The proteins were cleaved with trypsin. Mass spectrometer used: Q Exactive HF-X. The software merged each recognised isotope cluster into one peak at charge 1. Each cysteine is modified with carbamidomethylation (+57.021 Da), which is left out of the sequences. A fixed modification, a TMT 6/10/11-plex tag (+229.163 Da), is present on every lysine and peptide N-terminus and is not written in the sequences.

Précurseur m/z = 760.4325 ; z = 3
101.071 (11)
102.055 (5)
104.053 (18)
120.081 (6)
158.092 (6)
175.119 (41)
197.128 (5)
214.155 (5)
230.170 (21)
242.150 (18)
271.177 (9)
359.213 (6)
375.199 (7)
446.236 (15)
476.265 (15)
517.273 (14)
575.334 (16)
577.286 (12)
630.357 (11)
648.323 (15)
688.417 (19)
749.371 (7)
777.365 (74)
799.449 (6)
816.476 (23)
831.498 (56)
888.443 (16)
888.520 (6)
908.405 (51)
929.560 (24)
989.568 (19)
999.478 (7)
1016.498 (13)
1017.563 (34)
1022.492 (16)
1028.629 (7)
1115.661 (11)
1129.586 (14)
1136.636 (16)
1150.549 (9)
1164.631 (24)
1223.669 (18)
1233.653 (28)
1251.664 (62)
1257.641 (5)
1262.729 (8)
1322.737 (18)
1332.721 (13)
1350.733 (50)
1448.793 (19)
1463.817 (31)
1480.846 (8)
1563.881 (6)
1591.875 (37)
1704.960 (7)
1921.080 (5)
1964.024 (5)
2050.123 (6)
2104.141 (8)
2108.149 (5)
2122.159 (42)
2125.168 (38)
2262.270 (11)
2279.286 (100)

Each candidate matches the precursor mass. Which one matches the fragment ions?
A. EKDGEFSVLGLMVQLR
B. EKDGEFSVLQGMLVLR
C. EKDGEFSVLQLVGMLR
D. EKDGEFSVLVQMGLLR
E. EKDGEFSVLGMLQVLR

C, which is EKDGEFSVLQLVGMLR. For the b and y ions, the match counts are 16 for A, 18 for B, 21 for C, 16 for D and 16 for E.

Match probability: 0.99
What each peak is: 101.071 [imm(Q)], 102.055 [imm(E)], 104.053 [imm(M)], 120.081 [imm(F)], 158.092 [y1-NH3], 175.119 [y1], 214.155 [internal LQ-CO], 230.170 [cleaved tag], 242.150 [internal LQ], 271.177 [y2-NH3], 359.213 [b1], 476.265 [y4], 575.334 [y5], 688.417 [y6], 799.449 [y7-NH3], 816.476 [y7], 831.498 [b3], 888.520 [b4], 929.560 [y8], 989.568 [a5], 1017.563 [b5], 1028.629 [y9], 1115.661 [y10], 1136.636 [a6], 1164.631 [b6], 1223.669 [a7], 1233.653 [b7-H2O], 1251.664 [b7], 1262.729 [y11], 1322.737 [a8], 1332.721 [b8-H2O], 1350.733 [b8], 1448.793 [y13], 1463.817 [b9], 1563.881 [a10], 1591.875 [b10], 1704.960 [b11], 1921.080 [y15], 2279.286 [prec]